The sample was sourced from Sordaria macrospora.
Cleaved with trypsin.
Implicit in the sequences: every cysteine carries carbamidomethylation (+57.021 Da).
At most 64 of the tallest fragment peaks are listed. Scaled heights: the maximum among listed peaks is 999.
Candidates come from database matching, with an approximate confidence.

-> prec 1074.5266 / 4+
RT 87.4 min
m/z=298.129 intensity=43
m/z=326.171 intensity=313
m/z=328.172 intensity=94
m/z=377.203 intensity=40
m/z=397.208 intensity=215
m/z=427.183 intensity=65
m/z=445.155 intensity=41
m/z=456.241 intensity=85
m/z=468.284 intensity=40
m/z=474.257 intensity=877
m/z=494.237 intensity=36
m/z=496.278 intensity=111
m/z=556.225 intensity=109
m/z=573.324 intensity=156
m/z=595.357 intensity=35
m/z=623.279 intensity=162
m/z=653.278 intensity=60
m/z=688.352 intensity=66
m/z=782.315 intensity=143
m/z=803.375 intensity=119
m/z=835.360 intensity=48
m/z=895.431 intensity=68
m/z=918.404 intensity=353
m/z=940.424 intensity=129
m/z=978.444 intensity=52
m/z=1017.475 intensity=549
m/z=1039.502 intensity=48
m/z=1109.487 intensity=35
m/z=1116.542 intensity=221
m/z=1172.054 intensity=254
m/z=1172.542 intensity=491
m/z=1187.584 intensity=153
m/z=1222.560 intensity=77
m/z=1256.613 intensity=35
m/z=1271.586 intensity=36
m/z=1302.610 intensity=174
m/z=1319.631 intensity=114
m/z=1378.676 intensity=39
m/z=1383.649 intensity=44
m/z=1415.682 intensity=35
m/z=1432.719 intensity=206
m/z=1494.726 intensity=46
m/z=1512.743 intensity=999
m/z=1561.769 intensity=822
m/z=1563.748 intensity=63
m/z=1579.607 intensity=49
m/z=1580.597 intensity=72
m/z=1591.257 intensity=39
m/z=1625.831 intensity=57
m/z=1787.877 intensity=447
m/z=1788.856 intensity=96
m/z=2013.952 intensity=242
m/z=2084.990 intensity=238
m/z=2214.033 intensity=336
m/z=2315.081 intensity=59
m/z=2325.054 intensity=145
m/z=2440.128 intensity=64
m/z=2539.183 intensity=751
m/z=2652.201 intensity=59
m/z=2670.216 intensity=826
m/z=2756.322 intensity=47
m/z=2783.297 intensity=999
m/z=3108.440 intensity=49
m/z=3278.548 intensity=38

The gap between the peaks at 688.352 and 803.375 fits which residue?
Delta = 115.023; match: aspartate (D) (residue mass 115.027).

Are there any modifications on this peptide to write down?
The answer is no.

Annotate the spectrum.
- 326.171: EPV internal
- 328.172: PVM internal
- 377.203: y3
- 397.208: PLDA internal
- 427.183: EPEA internal
- 445.155: VDDD internal
- 456.241: y4-H2O
- 474.257: y4
- 494.237: b4
- 496.278: PLDAV internal
- 556.225: PEAEE internal
- 573.324: y5
- 623.279: b5
- 653.278: PEPEAE internal
- 688.352: y6
- 803.375: y7
- 835.360: b7
- 918.404: y8
- 1017.475: y9
- 1116.542: y10
- 1187.584: y11
- 1302.610: y12
- 1319.631: b11
- 1383.649: b37 3+
- 1415.682: y13
- 1432.719: b12
- 1494.726: y14-H2O
- 1512.743: y14
- 1561.769: b13
- 1625.831: y15
- 2013.952: b17
- 2084.990: b18
- 2214.033: b19
- 2325.054: b20-H2O
- 2440.128: b21
- 2539.183: b22
- 2652.201: b23-H2O
- 2670.216: b23
- 2783.297: b24

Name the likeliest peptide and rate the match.
DLQHEPDRQSILEPEPEAEEPVMLPLDAVVDDDVPTEK
ID confidence: 0.90

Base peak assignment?
Ion: y14. m/z: 1512.743. Corresponds to the last 14 residues (PLDAVVDDDVPTEK), charge 1+.

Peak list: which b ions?
b4, b5, b7, b11, b12, b13, b17, b18, b19, b21, b22, b23, b24 and b37.